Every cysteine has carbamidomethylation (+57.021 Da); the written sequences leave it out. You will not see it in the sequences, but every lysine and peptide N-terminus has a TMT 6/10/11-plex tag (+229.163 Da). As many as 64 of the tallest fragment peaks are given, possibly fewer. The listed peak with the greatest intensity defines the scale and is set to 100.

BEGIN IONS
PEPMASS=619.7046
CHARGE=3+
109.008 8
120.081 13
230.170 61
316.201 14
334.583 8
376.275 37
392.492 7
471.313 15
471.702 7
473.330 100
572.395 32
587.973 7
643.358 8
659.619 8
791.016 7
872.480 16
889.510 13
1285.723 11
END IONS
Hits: {"GLAFRDPALDVPK": "highly likely, 90%"}
Precursor mass error: -0.3 ppm
Matched intensity: 82%
Cleavages seen: 5 of 12
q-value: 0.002
Source protein: Inhibitor of nuclear factor kappa-B kinase subunit epsilon (IKBKE, Q14164)
Position in protein: 389-401
Species: Homo sapiens
Precursor neutral mass: 1856.092 Da
Ions assigned:
473.330  y(2)
230.170  cleaved tag
376.275  y(1)
572.395  y(3)
872.480  b(6)-NH3
471.313  b(3)
889.510  b(6)
120.081  F immonium
1285.723  b(10)
643.358  b(10)²⁺

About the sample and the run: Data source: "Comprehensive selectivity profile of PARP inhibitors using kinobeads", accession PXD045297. Taxonomy: Homo sapiens. Conditions of this sample: material: lysate mix of HEK293, K-562, HepG2 cells and placenta; method: kinobeads pull-down, TMT labelled. Proteins were digested with trypsin.